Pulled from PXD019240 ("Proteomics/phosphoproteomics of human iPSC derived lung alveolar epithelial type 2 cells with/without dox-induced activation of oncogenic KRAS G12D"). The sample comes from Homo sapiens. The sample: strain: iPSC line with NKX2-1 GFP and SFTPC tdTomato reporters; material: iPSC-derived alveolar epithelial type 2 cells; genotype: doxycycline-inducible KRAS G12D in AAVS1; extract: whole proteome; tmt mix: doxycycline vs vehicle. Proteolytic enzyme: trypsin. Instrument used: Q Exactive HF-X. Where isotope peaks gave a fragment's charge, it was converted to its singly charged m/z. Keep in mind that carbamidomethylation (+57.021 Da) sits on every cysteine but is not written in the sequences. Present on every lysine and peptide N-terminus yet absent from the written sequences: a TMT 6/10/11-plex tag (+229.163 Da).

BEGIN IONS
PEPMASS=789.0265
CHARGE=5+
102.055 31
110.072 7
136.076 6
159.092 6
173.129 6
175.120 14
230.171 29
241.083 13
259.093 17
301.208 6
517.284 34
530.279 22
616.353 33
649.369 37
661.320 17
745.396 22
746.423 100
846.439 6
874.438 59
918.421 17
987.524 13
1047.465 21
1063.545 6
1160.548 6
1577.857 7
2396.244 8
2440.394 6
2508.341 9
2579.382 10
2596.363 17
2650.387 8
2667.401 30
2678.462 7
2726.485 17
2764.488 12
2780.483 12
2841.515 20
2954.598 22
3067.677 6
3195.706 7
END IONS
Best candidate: ASEVEEILDGNDEKYKAVSISTEPPTYLR [99%]
Monoisotopic mass: 3940.0926 Da
Mass error: +0.9 ppm
Bonds covered: 16 of 28
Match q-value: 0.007
From protein: SWI/SNF-related matrix-associated actin-dependent regulator of chromatin subfamily B member 1 (SMARCB1, Q12824)
Protein positions: 93-121
Species: Homo sapiens
Precursor neutral mass: 3940.096 Da
What each peak is:
m/z 102.055: imm(E)
m/z 136.076: imm(Y)
m/z 175.120: y1
m/z 230.171: tag ion
m/z 241.083: int(EE-H2O)
m/z 259.093: int(EE)
m/z 301.208: b1
m/z 517.284: b3
m/z 616.353: b4
m/z 649.369: y5
m/z 745.396: b5
m/z 746.423: y6
m/z 846.439: a6
m/z 874.438: b6
m/z 987.524: b7
m/z 1063.545: y9
m/z 2440.394: y17
m/z 2508.341: b16
m/z 2579.382: b17
m/z 2678.462: b18
m/z 2726.485: y20
m/z 2841.515: y21
m/z 2954.598: y22
m/z 3067.677: y23
m/z 3195.706: b23